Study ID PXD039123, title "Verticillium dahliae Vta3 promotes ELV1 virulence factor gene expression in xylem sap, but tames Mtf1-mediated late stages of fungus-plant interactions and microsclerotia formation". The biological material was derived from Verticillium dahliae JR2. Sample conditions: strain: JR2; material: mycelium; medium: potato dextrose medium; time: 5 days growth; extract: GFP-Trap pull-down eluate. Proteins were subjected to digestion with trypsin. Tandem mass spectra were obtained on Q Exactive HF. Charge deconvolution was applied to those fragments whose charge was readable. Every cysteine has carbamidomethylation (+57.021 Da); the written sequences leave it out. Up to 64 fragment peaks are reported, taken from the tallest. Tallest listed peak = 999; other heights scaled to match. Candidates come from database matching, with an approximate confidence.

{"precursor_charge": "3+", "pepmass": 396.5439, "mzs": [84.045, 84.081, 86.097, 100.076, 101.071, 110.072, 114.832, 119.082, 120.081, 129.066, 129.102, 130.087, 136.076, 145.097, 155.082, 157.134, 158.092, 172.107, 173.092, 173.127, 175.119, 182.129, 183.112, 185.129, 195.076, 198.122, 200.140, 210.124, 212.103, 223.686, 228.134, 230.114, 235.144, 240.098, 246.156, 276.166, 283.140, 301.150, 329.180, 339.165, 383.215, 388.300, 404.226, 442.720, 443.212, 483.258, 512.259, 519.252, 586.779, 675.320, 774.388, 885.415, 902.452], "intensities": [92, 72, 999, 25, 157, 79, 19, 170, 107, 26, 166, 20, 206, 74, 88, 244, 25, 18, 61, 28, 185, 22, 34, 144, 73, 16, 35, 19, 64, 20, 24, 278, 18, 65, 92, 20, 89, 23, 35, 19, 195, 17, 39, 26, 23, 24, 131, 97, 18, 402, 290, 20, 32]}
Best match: IATQVYEHAR
Chance of being right: 99%
PTMs: none
Mass error: +0.3 ppm
Intensity explained: 78%
Cleavages seen: 8 of 9
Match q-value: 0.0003
Source protein: Arginase (BJF96_g5754, A0AA44WH81)
Organism: Verticillium dahliae
Observed mass: 1186.610 Da
Fragment matches:
175.119 y1
246.156 y2
383.215 y3
512.259 y4
675.320 y5
774.388 y6
902.452 y7
185.129 b2
158.092 y1-NH3
885.415 y7-NH3
442.720 y7-H2O++
443.212 y7-NH3++
157.134 a2
145.097 int. AT-CO
155.082 int. AT-H2O
173.092 int. AT
200.140 int. QV-CO
212.103 int. TQ-H2O
228.134 int. QV
230.114 int. TQ
283.140 int. ATQ-H2O
301.150 int. ATQ
329.180 int. TQV
84.045 imm E-H2O
86.097 imm L/I
101.071 imm Q
110.072 imm H
136.076 imm Y